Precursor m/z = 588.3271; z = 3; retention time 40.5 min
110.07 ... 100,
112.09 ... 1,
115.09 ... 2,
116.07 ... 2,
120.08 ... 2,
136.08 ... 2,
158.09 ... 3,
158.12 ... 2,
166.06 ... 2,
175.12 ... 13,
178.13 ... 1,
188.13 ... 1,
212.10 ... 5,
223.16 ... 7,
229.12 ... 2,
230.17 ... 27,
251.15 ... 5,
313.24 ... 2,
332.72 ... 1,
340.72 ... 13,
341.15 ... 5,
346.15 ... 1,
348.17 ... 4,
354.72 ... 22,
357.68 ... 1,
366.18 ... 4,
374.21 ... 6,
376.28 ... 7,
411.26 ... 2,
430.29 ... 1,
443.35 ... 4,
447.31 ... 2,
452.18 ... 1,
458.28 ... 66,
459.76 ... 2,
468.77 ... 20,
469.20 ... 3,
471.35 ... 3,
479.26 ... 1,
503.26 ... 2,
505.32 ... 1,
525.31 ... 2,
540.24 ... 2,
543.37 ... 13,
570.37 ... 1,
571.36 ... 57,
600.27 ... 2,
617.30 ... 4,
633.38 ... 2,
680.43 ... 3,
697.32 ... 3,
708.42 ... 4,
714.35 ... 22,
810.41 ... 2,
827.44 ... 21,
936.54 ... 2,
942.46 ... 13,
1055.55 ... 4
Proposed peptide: (tmt)-K(succ)IHIDLPNEQAR, 90%
PTMs: a TMT 6/10/11-plex tag on the N-terminus and succinylation on K1; Bond coverage: 10 of 11; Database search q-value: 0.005; Observed mass: 1761.959 Da; Stretches of unproven order: Q10-A11
Interpreted peaks: 110.07 [immonium H] | 112.09 [immonium R-17] | 158.09 [y1-17] | 175.12 [y1] | 212.10 [int PN] | 223.16 [int IH-28] | 229.12 [int ID] | 230.17 [whole tag] | 251.15 [int IH] | 341.15 [int PNE] | 354.72 [b3^2+] | 357.68 [y6^2+] | 366.18 [int HID] | 374.21 [y3] | 411.26 [b4^2+] | 430.29 [a1] | 458.28 [b1] | 459.76 [b5-18^2+] | 468.77 [b5^2+] | 469.20 [int PNEQ] | 479.26 [int IHID] | 503.26 [y4] | 525.31 [b6^2+] | 540.24 [int PNEQA] | 543.37 [a2] | 571.36 [b2] | 600.27 [y5-17] | 617.30 [y5] | 680.43 [a3] | 697.32 [y6-17] | 708.42 [b3] | 714.35 [y6] | 810.41 [y7-17] | 827.44 [y7] | 936.54 [b5] | 942.46 [y8] | 1055.55 [y9]

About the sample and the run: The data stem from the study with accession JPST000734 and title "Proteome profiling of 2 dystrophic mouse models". Species of origin: Mus musculus. Sample conditions: strain: C57BL/6 background; material: tibialis anterior muscle; health: mixed: healthy and Duchenne muscular dystrophy models; multiplexed genotypes: wild type, mdx, mdx52 (3 mice each); fraction: IEF fraction 55. The enzyme used for digestion was trypsin. The fragmentation method was HCD, and the measurements were made on Q Exactive.